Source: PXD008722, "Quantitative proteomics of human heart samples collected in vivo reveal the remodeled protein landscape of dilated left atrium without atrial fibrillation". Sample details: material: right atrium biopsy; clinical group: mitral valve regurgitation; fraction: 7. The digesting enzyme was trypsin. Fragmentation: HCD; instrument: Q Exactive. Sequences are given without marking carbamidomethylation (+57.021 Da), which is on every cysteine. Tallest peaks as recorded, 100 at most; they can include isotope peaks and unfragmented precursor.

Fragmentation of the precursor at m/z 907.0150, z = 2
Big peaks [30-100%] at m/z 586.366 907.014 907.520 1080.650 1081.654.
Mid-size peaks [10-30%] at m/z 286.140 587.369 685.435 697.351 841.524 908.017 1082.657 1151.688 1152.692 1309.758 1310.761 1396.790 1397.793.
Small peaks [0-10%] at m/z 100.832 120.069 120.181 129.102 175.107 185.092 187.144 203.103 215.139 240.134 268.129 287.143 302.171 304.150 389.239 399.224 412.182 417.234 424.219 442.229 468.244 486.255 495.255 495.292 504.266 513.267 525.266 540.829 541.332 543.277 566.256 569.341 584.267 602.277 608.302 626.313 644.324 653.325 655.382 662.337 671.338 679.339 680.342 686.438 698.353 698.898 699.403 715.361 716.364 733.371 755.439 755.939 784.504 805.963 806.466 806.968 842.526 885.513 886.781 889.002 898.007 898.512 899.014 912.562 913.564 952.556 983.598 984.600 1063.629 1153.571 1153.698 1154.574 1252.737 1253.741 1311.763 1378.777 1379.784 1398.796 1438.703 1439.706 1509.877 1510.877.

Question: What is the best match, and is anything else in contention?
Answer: TTTLSGTAPAAGVVPSRVK, probability 0.99

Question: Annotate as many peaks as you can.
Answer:
1080.650,y11
1081.654,y11+i
907.520,p²⁺+i
907.014,p²⁺
586.366,y5
1396.790,y15
1309.758,y14
908.017,p²⁺+2i
1151.688,y12
1397.793,y15+i
286.140,b3-H2O
1310.761,y14+i
841.524,y8
1152.692,y12+i
685.435,y6
1082.657,y11+2i
587.369,y5+i
715.361,b8-H2O
1252.737,y13
912.562,y9
399.224,b4-H2O
1253.741,y13+i
304.150,b3
898.512,p-H2O²⁺+i
842.526,y8+i
1398.796,y15+2i
805.963,y17²⁺
898.007,p-H2O²⁺
644.324,b7-H2O
185.092,b2-H2O
806.466,y17²⁺+i
686.438,y6+i
1311.763,y14+2i
913.564,y9+i
698.898,y15²⁺
983.598,y10
540.829,y11²⁺
203.103,b2
716.364,b8-H2O+i
1063.629,y11-NH3
899.014,p-H2O²⁺+2i
699.403,y15²⁺+i
486.255,b5-H2O
1509.877,y16
495.292,int PAAGVV
733.371,b8
755.439,y16²⁺
1378.777,y15-H2O
302.171,int TLS
541.332,y11²⁺+i
755.939,y16²⁺+i
1153.698,y12+2i
240.134,int APA
129.102,y1-H2O
504.266,b5
1510.877,y16+i
543.277,b6-H2O
784.504,y7
287.143,b3-H2O+i
662.337,b7
215.139,int TL
1379.784,y15-H2O+i
569.341,y5-NH3
175.107,a2
187.144,int TL-CO
417.234,b4
806.968,y17²⁺+2i
984.600,y10+i
655.382,y14²⁺
389.239,a4

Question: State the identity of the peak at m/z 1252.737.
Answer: You are looking at y13 at m/z 1252.737, which corresponds to the last 13 residues (TAPAAGVVPSRVK), charge 1+.

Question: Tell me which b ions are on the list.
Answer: b2, b3, b4, b5, b7 and b8.

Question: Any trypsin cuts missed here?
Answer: 1 altogether: after R17.

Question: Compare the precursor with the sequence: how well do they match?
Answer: Calculated m/z 907.0125 implies an error of +2.7 ppm.